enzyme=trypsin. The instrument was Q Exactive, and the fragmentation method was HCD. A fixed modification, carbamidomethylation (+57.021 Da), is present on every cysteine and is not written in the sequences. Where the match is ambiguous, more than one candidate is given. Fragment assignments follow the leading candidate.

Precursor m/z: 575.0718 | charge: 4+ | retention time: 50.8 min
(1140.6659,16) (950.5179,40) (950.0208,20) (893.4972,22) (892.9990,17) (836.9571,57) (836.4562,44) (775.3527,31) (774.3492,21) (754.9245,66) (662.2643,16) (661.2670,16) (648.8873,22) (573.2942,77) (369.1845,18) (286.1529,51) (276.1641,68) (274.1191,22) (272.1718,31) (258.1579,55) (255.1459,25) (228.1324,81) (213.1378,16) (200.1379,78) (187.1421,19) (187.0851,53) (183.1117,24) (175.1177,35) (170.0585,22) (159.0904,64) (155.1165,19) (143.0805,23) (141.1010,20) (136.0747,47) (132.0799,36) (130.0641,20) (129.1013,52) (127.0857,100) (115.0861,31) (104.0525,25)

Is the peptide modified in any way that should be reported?
Nope.

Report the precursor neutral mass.
2296.258 Da, which is the difference m/z − 1.00728 multiplied by 4.

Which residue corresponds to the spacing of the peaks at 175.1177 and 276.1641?
Here the gap is 101.0464, a match for threonine (T) with its residue mass of 101.0477.

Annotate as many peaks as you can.
y1 +R	175.1177
y2 +T	276.1641
y5 +PAE	573.2942
y10	1140.6659
y11^2+ +R	648.8873
y13^2+ +PD	754.9245
y14^2+ +Y	836.4562
y15^2+ +I	892.9990
y16^2+ +N	950.0208
b2 +VW	286.1529
a2	258.1579
internal PDR	369.1845
Y immonium	136.0747
W immonium	159.0904
y14^2+ isotope	836.9571
y15^2+ isotope	893.4972
y16^2+ isotope	950.5179

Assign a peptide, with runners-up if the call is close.
VWINIYPDRPLTKKPAETR
How sure: very strong, 99%
Next best: none found

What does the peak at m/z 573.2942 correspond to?
Peak m/z 573.2942 -> y5: the last 5 residues (PAETR), charge 1+.

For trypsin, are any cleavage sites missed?
The enzyme failed to cut after K13, giving a count of 1.